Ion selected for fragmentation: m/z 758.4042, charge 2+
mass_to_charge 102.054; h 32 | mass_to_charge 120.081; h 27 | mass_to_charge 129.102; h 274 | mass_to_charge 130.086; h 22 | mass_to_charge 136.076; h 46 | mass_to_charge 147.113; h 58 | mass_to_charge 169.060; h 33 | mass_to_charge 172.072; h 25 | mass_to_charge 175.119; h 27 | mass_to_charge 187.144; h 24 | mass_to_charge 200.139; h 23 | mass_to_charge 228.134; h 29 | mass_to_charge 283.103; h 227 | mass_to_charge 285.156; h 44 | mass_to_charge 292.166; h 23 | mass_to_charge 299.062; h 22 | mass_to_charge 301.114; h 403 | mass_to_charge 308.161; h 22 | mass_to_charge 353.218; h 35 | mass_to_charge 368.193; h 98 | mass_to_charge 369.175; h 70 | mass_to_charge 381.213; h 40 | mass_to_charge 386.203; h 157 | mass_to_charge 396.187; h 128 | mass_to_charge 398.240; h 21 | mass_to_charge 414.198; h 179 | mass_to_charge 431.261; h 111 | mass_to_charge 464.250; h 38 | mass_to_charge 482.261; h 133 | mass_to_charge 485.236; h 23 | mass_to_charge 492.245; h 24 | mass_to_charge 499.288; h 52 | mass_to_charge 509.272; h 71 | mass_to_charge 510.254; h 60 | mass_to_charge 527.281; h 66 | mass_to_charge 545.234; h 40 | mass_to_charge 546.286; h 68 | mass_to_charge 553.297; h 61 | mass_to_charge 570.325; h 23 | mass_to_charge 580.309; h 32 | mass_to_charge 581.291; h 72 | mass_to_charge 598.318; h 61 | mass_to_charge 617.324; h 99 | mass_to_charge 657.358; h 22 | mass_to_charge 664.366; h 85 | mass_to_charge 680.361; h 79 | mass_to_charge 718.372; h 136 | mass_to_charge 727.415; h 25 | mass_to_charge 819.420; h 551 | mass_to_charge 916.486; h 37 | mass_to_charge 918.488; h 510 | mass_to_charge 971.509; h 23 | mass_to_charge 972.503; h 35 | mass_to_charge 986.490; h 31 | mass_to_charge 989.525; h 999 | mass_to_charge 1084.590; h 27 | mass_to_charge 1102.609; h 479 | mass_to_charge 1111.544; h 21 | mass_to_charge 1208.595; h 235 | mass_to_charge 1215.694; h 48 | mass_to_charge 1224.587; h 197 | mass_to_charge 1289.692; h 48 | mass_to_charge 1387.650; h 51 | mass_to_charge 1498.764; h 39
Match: EGNLLAVTTADNGIK
Probability correct: 0.99
Other candidates: none found
Modified residues: none
Mass error: -0.1 ppm
Share of listed intensity explained: 77%
Bond coverage: 10 of 14
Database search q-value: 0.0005
Measured neutral mass: 1514.794 Da
Labelled peaks: 102.054 is a1, 129.102 is y1-H2O, 130.086 is y1-NH3, 147.113 is y1, 169.060 is b2-H2O, 172.072 is internal GN, 200.139 is internal NL-CO, 228.134 is internal NL, 283.103 is b3-H2O, 285.156 is internal GNL, 301.114 is b3, 386.203 is a4, 396.187 is b4-H2O, 398.240 is internal GNLL, 414.198 is b4, 431.261 is y4, 499.288 is a5, 509.272 is b5-H2O, 510.254 is b5-NH3, 527.281 is b5, 546.286 is y5, 570.325 is a6, 580.309 is b6-H2O, 581.291 is b6-NH3, 598.318 is b6, 617.324 is y6, 680.361 is b7-NH3, 718.372 is y7, 819.420 is y8, 918.488 is y9, 971.509 is y10-H2O, 972.503 is y10-NH3, 989.525 is y10, 1084.590 is y11-H2O, 1102.609 is y11, 1215.694 is y12

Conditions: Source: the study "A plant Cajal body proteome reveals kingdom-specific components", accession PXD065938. Taxonomy: Nicotiana benthamiana. The sample: material: leaf nuclear fractions and isolated Cajal bodies; extract: fluorescence-activated sorted nuclei and particles, crosslink reversed; method: label-free, Orbitrap Exploris 480, top20 HCD; pooled peak list. The proteins had been digested by trypsin. Fragments with a clear isotope pattern were recalculated as singly charged ions.